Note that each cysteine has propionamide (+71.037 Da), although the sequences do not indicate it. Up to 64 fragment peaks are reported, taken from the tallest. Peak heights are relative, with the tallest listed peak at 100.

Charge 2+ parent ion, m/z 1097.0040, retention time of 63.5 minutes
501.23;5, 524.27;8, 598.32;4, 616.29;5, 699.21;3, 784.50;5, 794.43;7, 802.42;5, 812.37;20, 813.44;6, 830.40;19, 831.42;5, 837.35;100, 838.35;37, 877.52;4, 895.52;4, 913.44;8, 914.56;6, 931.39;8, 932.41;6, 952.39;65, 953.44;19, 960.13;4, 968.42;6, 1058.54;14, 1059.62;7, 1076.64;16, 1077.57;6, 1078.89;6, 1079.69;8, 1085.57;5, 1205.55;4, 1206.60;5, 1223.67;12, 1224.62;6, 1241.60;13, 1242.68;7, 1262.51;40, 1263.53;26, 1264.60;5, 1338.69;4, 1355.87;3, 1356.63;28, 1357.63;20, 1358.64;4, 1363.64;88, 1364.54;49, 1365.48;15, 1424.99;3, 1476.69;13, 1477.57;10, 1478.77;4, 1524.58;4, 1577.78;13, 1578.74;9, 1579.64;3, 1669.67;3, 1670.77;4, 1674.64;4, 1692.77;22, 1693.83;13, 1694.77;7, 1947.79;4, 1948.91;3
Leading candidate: TGVSGVDTITYFDPTDYDAR [very high, 99%]
Modifications: none
Theoretical neutral mass: 2191.9910 Da
Share of listed intensity explained: 84%
Bonds covered: 10 of 19
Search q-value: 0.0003
Order not fixed by the main ion series: T1-V3, S4-V6, Y11-F12, P14-D16, Y17-D18, A19-R20
Annotation:
501.23 b6
524.27 y4
598.32 b7-18
616.29 b7
699.21 b8-18
802.42 a9
812.37 b9-18
830.40 b9
831.42 b9+i
837.35 y7
838.35 y7+i
913.44 b10-18
931.39 b10
932.41 b10+i
952.39 y8
953.44 y8+i
968.42 y17^2
1076.64 b11-18
1077.57 b11-18+i
1223.67 b12-18
1241.60 b12
1242.68 b12+i
1262.51 y10
1263.53 y10+i
1338.69 b13-18
1356.63 b13
1357.63 b13+i
1363.64 y11
1364.54 y11+i
1476.69 y12
1477.57 y12+i
1577.78 y13
1578.74 y13+i
1669.67 b16
1670.77 b16+i
1674.64 y14-18
1692.77 y14
1693.83 y14+i
1947.79 b18
1948.91 b18+i

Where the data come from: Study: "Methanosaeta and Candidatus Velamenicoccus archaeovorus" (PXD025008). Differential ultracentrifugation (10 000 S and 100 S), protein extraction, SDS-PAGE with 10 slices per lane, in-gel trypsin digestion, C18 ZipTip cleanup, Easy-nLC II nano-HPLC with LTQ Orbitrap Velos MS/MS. Conditions of this sample: run type: fraction series; organism: Methanosaeta and Candidatus Velamenicoccus archaeovorus (enrichment culture); material: cells; medium: methanogenic medium with limonene as carbon source; fraction: gel slice 10. For digestion, trypsin was used. The spectra come from LTQ Orbitrap Velos, and fragmentation was by CID. Low-resolution MS/MS; allow 0.5 m/z on fragment masses.